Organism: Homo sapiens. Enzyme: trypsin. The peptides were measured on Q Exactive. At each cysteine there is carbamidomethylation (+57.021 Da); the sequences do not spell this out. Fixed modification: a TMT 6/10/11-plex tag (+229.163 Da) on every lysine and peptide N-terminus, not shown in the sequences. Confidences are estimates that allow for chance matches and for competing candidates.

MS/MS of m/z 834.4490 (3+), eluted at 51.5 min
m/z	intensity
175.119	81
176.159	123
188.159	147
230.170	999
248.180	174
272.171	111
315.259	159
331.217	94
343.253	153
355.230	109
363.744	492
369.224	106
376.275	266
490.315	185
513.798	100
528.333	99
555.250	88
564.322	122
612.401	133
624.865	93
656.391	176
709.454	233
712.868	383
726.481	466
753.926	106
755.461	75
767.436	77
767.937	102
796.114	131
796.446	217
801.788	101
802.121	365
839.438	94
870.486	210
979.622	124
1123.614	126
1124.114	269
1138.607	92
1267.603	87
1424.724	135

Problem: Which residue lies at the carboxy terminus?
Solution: K, that is, lysine.

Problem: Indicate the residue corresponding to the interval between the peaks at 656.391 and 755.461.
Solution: The residue matching the gap of 99.070 is valine (V), residue mass 99.068.

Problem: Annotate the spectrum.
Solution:
230.17 → tag ion
315.26 → a(1)
343.25 → b(1)
355.23 → y(4)-NH3++
363.74 → y(4)++
376.28 → y(1)
490.32 → y(7)-H3PO4++
513.80 → b(7)++
528.33 → b(3)
612.40 → y(3)-NH3
624.87 → y(10)-H3PO4++
656.39 → b(4)
709.45 → y(4)-NH3
712.87 → b(11)++
726.48 → y(4)
755.46 → b(5)
767.44 → y(12)-H3PO4++
767.94 → y(12)-H3PO4++ iso1
801.79 → p-H3PO4+++
839.44 → b(14)-H3PO4++
870.49 → b(6)
979.62 → y(7)-H3PO4
1138.61 → b(8)-NH3
1424.72 → b(11)

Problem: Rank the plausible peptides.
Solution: IGQQVDREPGDVAT[Phospho]PPRK (near certain)

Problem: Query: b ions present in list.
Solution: b1, b3, b4, b5, b6, b7 and b11.

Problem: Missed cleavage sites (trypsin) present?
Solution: missed=2; after R7 and R17.